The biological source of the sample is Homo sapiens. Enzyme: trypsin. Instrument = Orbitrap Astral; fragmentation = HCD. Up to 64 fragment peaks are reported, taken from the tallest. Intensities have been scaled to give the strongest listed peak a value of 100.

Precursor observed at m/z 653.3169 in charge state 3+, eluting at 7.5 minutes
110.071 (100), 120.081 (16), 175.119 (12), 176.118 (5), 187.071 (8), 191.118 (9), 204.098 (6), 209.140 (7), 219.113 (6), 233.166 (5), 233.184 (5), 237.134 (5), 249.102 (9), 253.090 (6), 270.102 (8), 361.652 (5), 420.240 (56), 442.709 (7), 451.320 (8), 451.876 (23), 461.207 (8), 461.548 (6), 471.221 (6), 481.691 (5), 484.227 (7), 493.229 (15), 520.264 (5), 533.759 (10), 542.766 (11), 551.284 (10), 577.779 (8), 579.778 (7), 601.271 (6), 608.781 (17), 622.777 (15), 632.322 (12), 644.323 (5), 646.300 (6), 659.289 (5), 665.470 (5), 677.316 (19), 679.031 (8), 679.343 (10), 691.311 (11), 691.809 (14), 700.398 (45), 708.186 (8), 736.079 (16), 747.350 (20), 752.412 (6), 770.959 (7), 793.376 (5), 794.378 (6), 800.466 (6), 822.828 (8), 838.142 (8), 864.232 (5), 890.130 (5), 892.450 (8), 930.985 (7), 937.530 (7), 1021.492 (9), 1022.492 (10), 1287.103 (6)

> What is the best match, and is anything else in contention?
1. [+304.2071]-DPDDHTVC[+57.0215]HLLFAN (confidence 99%)

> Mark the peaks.
110.07 (imm. H) | 420.24 (b1) | 747.35 (b4) | 120.08 (imm. F) | 622.78 (b8²⁺) | 493.23 (b6²⁺) | 691.81 (b9²⁺+i) | 632.32 (b3) | 691.31 (b9²⁺) | 542.77 (b7²⁺) | 533.76 (b7-H2O²⁺) | 191.12 (int FA-CO) | 187.07 (y2-NH3) | 484.23 (b6-H2O²⁺) | 442.71 (b5²⁺) | 204.10 (y2) | 219.11 (int FA)

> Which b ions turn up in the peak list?
b1, b3, b4, b5, b6, b7, b8 and b9.